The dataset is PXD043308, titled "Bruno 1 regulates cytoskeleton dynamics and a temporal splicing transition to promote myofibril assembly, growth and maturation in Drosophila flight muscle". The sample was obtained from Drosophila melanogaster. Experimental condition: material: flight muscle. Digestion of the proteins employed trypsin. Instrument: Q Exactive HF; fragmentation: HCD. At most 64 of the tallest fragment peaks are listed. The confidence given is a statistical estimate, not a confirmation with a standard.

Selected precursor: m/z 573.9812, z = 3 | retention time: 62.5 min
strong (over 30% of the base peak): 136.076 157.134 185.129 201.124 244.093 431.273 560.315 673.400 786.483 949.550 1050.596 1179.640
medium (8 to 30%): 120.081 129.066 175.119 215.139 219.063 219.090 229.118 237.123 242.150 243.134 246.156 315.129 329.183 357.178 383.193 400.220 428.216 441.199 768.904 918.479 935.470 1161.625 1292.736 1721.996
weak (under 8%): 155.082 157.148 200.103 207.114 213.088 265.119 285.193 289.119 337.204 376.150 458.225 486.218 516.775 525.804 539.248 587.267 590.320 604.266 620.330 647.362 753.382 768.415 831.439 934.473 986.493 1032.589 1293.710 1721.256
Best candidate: LAGADIETYLLEK[Carbamidomethyl]AR, probability 90%
Elemental formula: C76H126N20O25 | Mass error: +0.9 ppm | Share of listed intensity explained: 82% | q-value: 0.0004 | Measured neutral mass: 1718.922 Da
Marked peaks: y1 at 175.119, y2 at 246.156, y3 at 431.273, y4 at 560.315, y5 at 673.400, y5^2 at 337.204, y6 at 786.483, y7 at 949.550, y8 at 1050.596, y8^2 at 525.804, y9 at 1179.640, y9^2 at 590.320, y13^2 at 768.415, b2 at 185.129, b3 at 242.150, b5 at 428.216, y8-H2O at 1032.589, y9-H2O at 1161.625, b8-H2O at 753.382, a2 at 157.134, a5 at 400.220, int. AG at 129.066, int. AGA at 200.103, int. DI-CO at 201.124, int. IE-CO at 215.139, int. DI at 229.118, int. TY-CO at 237.123, int. IE at 243.134, int. GAD at 244.093, int. TY at 265.119, int. AGAD at 315.129, int. GADI at 357.178, imm(Y) at 136.076